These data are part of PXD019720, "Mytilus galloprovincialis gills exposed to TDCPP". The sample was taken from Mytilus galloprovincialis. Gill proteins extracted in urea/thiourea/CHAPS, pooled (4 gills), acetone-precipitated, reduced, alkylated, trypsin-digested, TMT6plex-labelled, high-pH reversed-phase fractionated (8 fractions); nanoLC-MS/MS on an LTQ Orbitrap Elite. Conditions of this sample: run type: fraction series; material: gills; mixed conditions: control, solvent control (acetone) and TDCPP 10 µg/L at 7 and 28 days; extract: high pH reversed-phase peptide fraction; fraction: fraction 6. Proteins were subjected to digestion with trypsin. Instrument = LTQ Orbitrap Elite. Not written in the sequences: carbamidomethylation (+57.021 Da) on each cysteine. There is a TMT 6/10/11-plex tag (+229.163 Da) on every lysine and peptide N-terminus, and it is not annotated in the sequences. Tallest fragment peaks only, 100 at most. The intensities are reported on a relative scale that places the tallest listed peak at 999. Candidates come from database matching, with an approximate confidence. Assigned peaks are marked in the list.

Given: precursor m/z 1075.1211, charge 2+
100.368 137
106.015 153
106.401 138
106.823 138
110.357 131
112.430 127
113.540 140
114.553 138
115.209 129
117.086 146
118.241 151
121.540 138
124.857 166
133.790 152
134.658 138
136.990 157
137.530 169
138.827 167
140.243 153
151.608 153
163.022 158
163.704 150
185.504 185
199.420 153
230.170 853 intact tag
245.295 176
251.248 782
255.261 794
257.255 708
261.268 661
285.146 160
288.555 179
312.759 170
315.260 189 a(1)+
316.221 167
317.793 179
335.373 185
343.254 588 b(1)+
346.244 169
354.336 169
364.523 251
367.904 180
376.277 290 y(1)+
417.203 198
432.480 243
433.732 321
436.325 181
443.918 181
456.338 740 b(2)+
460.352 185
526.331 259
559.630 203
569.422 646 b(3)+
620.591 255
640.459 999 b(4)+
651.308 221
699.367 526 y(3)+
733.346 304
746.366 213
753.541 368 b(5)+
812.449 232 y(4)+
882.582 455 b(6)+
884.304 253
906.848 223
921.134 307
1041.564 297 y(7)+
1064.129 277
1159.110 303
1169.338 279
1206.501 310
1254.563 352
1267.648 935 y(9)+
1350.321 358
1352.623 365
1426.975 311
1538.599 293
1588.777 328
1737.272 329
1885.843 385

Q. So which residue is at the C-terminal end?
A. K, lysine.

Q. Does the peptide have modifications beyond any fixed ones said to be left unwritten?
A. No, none to report.

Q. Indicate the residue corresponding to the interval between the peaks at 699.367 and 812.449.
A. The step is 113.082; leucine or isoleucine (L/I) has residue mass 113.084 and matches it.

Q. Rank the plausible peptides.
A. LILALEPEAASIYCK
Chance of being right: 99%

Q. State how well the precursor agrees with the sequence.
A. The error is +0.3 ppm, given a calculated m/z of 1075.1208.

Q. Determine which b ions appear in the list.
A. b1, b2, b3, b4, b5 and b6.